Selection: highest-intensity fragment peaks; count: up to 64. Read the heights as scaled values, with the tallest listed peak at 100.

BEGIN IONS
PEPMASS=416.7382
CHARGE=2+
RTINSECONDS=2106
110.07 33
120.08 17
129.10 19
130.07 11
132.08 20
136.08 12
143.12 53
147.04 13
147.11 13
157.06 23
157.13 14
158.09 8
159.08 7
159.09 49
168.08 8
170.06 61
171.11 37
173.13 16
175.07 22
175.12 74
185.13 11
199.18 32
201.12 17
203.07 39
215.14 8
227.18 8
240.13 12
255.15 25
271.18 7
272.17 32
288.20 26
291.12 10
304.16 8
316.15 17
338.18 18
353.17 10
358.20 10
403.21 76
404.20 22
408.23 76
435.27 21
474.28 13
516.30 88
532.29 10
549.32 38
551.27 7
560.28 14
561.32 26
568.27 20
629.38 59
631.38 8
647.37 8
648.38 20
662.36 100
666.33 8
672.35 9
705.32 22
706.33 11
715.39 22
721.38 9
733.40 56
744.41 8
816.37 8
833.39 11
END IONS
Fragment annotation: 175.12 (y1 +R); 288.20 (y2 +L); 474.28 (y3 +W); 561.32 (y4 +S); 662.36 (y5 +T); 733.40 (y6 +A); 171.11 (b2 +VA); 158.09 (y1-NH3); 271.18 (y2-NH3); 715.39 (y6-H2O); 358.20 (y6-H2O(2+)); 143.12 (a2); 159.09 (Imm-W)
Sequence: VATSWLR, 99%
Calculated monoisotopic mass: 831.4603 Da
Matched intensity: 31%
Protein match: NADPH--cytochrome P450 reductase (Por, P37040)
Position in protein: 489-495
Taxon: Mus musculus
Neutral mass: 831.462 Da
Termini: one end was not made by the enzyme
Stretches of unproven order: none

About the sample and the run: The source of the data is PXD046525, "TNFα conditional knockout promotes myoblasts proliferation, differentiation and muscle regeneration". The biological material was derived from Mus musculus. Nuclear/cytoplasmic protein kit extraction, sonication, acetone precipitation, trypsin digestion, DTT/IAA; nanoLC (EASY-nLC 1200, 25 cm C18, 90 min gradient) on Orbitrap Exploris 480 with FAIMS (-45/-65 V), DDA top-25 HCD. Experimental condition: material: primary myoblasts; genotype: floxed control (Tnf flox); time: 2 days differentiation; extract: cytoplasmic protein fraction. The sample was digested using trypsin. Measured on Orbitrap Exploris 480 (HCD).